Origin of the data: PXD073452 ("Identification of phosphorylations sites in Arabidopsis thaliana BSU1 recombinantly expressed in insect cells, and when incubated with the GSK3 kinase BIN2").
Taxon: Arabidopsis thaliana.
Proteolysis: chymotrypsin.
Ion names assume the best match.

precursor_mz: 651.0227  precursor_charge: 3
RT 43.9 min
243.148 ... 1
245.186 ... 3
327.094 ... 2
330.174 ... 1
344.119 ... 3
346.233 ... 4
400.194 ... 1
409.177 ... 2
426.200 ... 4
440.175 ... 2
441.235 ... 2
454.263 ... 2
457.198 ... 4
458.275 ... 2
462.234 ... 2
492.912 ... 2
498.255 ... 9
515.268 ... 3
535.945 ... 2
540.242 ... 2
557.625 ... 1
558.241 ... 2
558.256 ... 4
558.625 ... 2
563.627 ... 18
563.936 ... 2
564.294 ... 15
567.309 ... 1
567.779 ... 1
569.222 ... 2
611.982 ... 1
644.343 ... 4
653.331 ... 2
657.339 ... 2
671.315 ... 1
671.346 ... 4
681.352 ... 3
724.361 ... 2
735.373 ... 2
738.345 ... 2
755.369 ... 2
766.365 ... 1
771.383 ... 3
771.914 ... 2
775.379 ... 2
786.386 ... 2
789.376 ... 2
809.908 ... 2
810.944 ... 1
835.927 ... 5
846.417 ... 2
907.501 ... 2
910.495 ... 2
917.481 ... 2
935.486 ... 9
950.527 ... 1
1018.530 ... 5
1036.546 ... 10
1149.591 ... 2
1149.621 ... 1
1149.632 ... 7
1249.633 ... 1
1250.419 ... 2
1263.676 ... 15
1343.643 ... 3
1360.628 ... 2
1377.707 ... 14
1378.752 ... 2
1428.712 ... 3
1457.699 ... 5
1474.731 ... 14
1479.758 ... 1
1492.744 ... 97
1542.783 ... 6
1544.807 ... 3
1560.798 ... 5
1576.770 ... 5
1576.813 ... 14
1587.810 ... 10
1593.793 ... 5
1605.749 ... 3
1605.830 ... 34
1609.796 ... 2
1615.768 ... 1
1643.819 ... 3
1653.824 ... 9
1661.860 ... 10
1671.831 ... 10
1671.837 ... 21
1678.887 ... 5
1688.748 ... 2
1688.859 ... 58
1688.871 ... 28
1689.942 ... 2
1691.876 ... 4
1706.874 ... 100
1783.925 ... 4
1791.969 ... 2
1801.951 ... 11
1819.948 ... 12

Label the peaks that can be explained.
245.19 (y2 +LL); 346.23 (y3 +T); 243.15 (b2 +KN); 330.17 (b3 +S); 458.28 (b4 +K); 735.37 (b6 +YN); 935.49 (b8 +SL); 1036.55 (b9 +T); 1149.62 (b10 +I); 1263.68 (b11 +N); 1377.71 (b12 +N); 1492.74 (b13 +D); 1605.83 (b14 +I); 1706.87 (b15 +T); 1819.95 (b16 +L); 910.50 (b16^2); 1691.88 (y15-17); 917.48 (b8-18); 1018.53 (b9-18); 1474.73 (b13-18); 1587.81 (b14-18); 1688.86 (b15-18); 1801.95 (b16-18); 907.50 (a8); 1678.89 (a15); 1791.97 (a16); 344.12 (NND internal)

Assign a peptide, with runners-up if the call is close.
KNSKYNSLTINNDITLL, probability 99%

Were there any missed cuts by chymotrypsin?
3 missed, following Y5, L8 and L16.

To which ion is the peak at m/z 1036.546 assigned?
The peak at m/z 1036.546 comes from b9, that is, the first 9 residues (KNSKYNSLT), charge 1+.

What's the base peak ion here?
You are looking at b15 at m/z 1706.874, which corresponds to the first 15 residues (KNSKYNSLTINNDIT), charge 1+.